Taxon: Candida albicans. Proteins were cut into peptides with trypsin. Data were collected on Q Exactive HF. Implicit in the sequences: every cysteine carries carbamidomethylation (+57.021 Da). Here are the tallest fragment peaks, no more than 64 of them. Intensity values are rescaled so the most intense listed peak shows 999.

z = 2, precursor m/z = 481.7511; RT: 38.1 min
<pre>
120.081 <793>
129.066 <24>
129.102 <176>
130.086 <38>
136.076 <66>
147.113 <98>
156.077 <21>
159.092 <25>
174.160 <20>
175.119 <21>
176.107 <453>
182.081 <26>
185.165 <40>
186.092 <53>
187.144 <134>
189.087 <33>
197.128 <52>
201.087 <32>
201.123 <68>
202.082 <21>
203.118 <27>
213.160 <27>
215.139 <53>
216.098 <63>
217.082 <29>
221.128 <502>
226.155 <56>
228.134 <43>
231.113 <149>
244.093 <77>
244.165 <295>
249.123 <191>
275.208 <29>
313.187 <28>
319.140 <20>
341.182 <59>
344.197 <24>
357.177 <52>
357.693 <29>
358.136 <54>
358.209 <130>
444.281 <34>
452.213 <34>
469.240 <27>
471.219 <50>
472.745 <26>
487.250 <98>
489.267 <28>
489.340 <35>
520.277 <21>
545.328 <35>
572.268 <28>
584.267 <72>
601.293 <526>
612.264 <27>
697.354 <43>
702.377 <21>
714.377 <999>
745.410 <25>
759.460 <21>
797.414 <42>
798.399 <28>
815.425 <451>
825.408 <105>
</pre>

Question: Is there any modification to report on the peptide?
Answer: No modification to report.

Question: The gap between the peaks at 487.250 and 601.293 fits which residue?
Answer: A gap of 114.043 fits asparagine (N), residue mass 114.043.

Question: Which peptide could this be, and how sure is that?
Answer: FTLNENPK (prob. 0.99)

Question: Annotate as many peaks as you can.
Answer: 714.377 (y6); 120.081 (F immonium); 601.293 (y5); 221.128 (a2); 815.425 (y7); 244.165 (y2); 249.123 (b2); 129.102 (y1-H2O); 231.113 (b2-H2O); 187.144 (int(TL-CO)); 358.209 (y3); 487.250 (y4); 147.113 (y1); 244.093 (int(NE)); 584.267 (y5-NH3); 216.098 (int(NE-CO)); 341.182 (y3-NH3); 226.155 (y2-H2O); 358.136 (int(NEN)); 215.139 (int(TL)); 357.177 (int(LNE)); 197.128 (int(TL-H2O)); 471.219 (int(LNEN)); 228.134 (int(LN)); 697.354 (y6-NH3); 797.414 (y7-H2O); 130.086 (y1-NH3); 357.693 (y6²⁺); 798.399 (y7-NH3); 469.240 (y4-H2O); 472.745 (prec-H2O²⁺); 344.197 (b3-H2O)

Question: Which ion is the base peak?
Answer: The signal at m/z 714.377 is annotated y6: the last 6 residues (LNENPK), charge 1+.

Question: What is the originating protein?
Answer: Peroxisomal catalase (CAT1, O13289), residues 294 to 301.

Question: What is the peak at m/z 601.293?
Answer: m/z 601.293 is y5: the last 5 residues (NENPK), charge 1+.